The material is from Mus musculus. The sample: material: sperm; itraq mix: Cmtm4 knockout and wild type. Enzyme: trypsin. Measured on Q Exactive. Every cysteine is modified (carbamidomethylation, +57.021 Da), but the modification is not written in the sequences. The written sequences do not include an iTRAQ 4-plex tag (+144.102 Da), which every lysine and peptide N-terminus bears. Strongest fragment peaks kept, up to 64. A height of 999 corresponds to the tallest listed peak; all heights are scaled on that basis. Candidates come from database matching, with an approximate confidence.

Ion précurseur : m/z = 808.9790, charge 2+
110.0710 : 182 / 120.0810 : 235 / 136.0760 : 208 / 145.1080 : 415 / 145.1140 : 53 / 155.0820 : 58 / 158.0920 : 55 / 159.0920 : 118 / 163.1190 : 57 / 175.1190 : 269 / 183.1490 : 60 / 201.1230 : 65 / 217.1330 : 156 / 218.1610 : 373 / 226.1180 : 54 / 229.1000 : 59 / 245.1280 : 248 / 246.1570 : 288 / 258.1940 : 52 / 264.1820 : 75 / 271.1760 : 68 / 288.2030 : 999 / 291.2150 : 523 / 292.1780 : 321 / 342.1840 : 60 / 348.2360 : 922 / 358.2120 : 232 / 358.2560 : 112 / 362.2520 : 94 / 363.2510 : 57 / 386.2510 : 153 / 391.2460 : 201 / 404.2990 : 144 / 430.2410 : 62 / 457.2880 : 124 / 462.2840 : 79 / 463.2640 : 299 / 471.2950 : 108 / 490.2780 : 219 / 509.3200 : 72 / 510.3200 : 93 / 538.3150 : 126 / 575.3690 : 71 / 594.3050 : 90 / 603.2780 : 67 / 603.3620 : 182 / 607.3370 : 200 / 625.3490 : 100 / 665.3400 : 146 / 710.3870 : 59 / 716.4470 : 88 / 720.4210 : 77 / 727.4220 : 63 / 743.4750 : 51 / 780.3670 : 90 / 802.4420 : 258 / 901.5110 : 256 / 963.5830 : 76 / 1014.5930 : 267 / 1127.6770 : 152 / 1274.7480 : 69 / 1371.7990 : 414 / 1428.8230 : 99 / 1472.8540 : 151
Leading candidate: TPFLLVGTQIDLR
Match probability: 99%
Molecular formula: C72[13C]3H125N18[15N]O20
Calculated monoisotopic mass: 1615.9419 Da
Intensity explained: 46%
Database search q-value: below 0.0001
Measured neutral mass: 1615.943 Da
Residues whose order the peaks leave open: G7-D11
Annotation:
110.0710 : 182 ? / 120.0810 : 235 F immonium / 136.0760 : 208 ? / 145.1080 : 415 whole tag / 145.1140 : 53 ? / 155.0820 : 58 ? / 158.0920 : 55 y1-NH3 / 159.0920 : 118 ? / 163.1190 : 57 ? / 175.1190 : 269 y1 / 183.1490 : 60 ? / 201.1230 : 65 ? / 217.1330 : 156 ? / 218.1610 : 373 a1 / 226.1180 : 54 ? / 229.1000 : 59 ? / 245.1280 : 248 ? / 246.1570 : 288 b1 / 258.1940 : 52 ? / 264.1820 : 75 ? / 271.1760 : 68 y2-NH3 / 288.2030 : 999 y2 / 291.2150 : 523 ? / 292.1780 : 321 ? / 342.1840 : 60 ? / 348.2360 : 922 ? / 358.2120 : 232 PFL internal / 358.2560 : 112 ? / 362.2520 : 94 ? / 363.2510 : 57 ? / 386.2510 : 153 ? / 391.2460 : 201 ? / 404.2990 : 144 ? / 430.2410 : 62 ? / 457.2880 : 124 ? / 462.2840 : 79 a3 / 463.2640 : 299 ? / 471.2950 : 108 PFLL internal / 490.2780 : 219 b3 / 509.3200 : 72 ? / 510.3200 : 93 ? / 538.3150 : 126 ? / 575.3690 : 71 a4 / 594.3050 : 90 ? / 603.2780 : 67 ? / 603.3620 : 182 b4 / 607.3370 : 200 ? / 625.3490 : 100 ? / 665.3400 : 146 ? / 710.3870 : 59 ? / 716.4470 : 88 b5 / 720.4210 : 77 ? / 727.4220 : 63 ? / 743.4750 : 51 ? / 780.3670 : 90 ? / 802.4420 : 258 y7 / 901.5110 : 256 y8 / 963.5830 : 76 ? / 1014.5930 : 267 y9 / 1127.6770 : 152 y10 / 1274.7480 : 69 y11 / 1371.7990 : 414 y12 / 1428.8230 : 99 ? / 1472.8540 : 151 ?